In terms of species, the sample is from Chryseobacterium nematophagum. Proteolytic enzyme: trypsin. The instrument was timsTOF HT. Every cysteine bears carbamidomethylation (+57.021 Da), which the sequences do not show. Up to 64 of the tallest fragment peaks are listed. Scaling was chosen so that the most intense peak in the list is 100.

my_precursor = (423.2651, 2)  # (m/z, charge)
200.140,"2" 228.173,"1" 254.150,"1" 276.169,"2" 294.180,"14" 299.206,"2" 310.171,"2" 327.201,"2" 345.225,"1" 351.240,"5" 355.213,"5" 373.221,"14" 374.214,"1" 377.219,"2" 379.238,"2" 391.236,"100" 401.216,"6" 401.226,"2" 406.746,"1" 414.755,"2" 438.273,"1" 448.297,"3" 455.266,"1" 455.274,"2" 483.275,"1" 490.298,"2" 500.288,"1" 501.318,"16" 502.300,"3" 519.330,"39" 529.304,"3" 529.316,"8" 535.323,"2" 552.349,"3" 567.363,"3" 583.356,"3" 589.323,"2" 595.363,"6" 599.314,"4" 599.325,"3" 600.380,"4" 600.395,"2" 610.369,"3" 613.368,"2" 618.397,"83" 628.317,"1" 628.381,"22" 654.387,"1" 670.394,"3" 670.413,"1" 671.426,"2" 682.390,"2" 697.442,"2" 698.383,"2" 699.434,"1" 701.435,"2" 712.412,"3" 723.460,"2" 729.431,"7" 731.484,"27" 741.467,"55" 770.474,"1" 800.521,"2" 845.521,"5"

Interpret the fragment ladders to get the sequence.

For the precursor at m/z 423.2651 in charge state 2+, the neutral mass is 844.516 Da.

y ladder from the C-terminus, baseline water + proton = 19.018:
y2 294.180: +275.162 = a gap consistent with F + K
y3 391.236: +97.056 = P
y4 519.330: +128.094 = K
y5 618.397: +99.067 = V
y6 731.484: +113.087 = L/I
Gap between the last y ion and the whole peptide (MH+): 114.04 = N

Beginning at a proton (1.007), read the b ions from the N-terminus:
b 327.201: +326.194 = a gap that this step does not resolve
b 552.349: +225.148 = a gap consistent with K + P
From the end of the b ladder to the whole peptide (MH+, less water): 275.16 = a gap consistent with F + K

Together the steps give NLVKP{275.162}, with each open stretch written as its mass. L = Leu or Ile.

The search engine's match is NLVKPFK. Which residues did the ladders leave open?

The gap of 275.162 is FK, calculated 275.163.
Total: 844.517 Da calculated, 844.516 Da from the precursor.

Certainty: 0.99
Peak annotations: 200.140 [a2] | 276.169 [y2-18] | 294.180 [y2] | 299.206 [a3] | 310.171 [b3-17] | 327.201 [b3] | 373.221 [y3-18] | 374.214 [y3-17] | 391.236 [y3] | 414.755 [prec-17(2+)] | 438.273 [b4-17] | 501.318 [y4-18] | 502.300 [y4-17] | 519.330 [y4] | 535.323 [b5-17] | 552.349 [b5] | 618.397 [y5] | 682.390 [b6-17] | 731.484 [y6] | 845.521 [prec]